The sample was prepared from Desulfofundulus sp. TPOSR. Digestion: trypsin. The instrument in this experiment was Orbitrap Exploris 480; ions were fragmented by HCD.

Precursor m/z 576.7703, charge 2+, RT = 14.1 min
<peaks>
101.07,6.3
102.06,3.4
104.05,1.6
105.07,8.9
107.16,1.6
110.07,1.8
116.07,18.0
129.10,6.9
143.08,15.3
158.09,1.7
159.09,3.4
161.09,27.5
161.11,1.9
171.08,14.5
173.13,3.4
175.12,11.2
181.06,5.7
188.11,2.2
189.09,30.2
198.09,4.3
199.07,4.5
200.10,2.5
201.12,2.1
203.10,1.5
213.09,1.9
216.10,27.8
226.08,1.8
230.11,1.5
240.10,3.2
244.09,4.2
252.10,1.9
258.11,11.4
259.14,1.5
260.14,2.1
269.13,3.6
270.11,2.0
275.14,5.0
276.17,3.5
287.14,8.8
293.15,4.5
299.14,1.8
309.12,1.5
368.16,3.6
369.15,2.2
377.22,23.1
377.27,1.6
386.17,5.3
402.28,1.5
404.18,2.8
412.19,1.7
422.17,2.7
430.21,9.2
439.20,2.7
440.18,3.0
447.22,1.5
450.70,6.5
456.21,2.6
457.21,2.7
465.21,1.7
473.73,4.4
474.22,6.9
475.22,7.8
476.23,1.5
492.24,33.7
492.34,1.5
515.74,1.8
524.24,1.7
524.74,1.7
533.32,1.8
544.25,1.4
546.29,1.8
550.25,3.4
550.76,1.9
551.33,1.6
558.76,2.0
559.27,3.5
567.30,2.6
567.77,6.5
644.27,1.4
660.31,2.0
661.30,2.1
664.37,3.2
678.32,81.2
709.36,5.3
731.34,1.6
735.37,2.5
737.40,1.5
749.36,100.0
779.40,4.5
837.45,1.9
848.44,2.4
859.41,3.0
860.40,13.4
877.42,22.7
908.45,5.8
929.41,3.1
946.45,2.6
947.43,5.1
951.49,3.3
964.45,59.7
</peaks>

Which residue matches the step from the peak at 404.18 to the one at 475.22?
That is a gap of 71.04, so it matches alanine (A) (residue mass 71.04).

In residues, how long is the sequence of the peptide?
Number of residues: 10.

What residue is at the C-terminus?
That is arginine (R).

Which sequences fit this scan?
#1 STSQAWDTTR: very strong, 99%

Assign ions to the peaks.
101.07: Q immonium, 158.09: y1-17, 159.09: W immonium, 161.09: a2, 171.08: b2-18, 175.12: y1, 188.11: SQ-28 internal, 189.09: b2, 198.09: SQ-18 internal, 200.10: QA internal, 203.10: TT internal, 216.10: SQ internal, 258.11: b3-18, 259.14: y2-17, 269.13: SQA-18 internal, 276.17: y2, 287.14: SQA internal, 377.22: y3, 386.17: b4-18, 404.18: b4, 430.21: y7-18^2+, 447.22: a5, 457.21: b5-18, 473.73: y8-18^2+, 474.22: y8-17^2+, 475.22: b5, 492.24: y4, 524.74: y9-17^2+, 644.27: b6-17, 661.30: b6, 678.32: y5, 731.34: y6-18, 749.36: y6, 859.41: y7-18, 860.40: y7-17, 877.42: y7, 946.45: y8-18, 947.43: y8-17, 964.45: y8

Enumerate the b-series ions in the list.
b2, b4, b5 and b6.

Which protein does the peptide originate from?
Uncharacterized protein YrrD, contains PRC-barrel domain (SAMN02745219_00764, A0A1M6CUK1, Desulfofundulus thermosubterraneus), residues 181 to 190.

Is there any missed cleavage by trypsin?
It has none.

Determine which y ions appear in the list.
y1, y2, y3, y4, y5, y6, y7 and y8.